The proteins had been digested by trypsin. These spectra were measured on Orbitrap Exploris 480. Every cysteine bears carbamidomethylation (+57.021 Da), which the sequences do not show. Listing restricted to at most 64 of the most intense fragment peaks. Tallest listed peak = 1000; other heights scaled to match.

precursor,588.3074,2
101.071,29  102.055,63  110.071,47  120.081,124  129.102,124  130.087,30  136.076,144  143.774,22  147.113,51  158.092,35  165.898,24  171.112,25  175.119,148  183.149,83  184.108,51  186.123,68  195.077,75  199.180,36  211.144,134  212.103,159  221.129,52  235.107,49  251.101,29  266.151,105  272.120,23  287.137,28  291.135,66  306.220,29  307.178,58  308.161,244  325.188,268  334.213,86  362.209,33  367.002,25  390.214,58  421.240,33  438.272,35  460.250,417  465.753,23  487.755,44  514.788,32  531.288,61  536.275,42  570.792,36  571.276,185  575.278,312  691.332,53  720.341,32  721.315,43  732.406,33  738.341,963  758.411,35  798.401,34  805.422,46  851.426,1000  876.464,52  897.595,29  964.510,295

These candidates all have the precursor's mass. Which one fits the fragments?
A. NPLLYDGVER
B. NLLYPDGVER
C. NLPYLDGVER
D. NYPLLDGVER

A, sequence NPLLYDGVER.

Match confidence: almost certain
Fragment annotation: [(102.06, "immonium E"), (136.08, "immonium Y"), (158.09, "y(1)-NH3+"), (175.12, "y(1)+"), (183.15, "int. PL-CO"), (184.11, "a(2)+"), (195.08, "b(2)-NH3+"), (211.14, "int. PL"), (212.10, "b(2)+"), (287.14, "y(2)-NH3+"), (307.18, "b(3)-H2O+"), (308.16, "b(3)-NH3+"), (325.19, "b(3)+"), (421.24, "b(4)-NH3+"), (438.27, "b(4)+"), (460.25, "y(4)+"), (531.29, "y(9)++"), (575.28, "y(5)+"), (721.32, "y(6)-NH3+"), (738.34, "y(6)+"), (851.43, "y(7)+"), (964.51, "y(8)+")]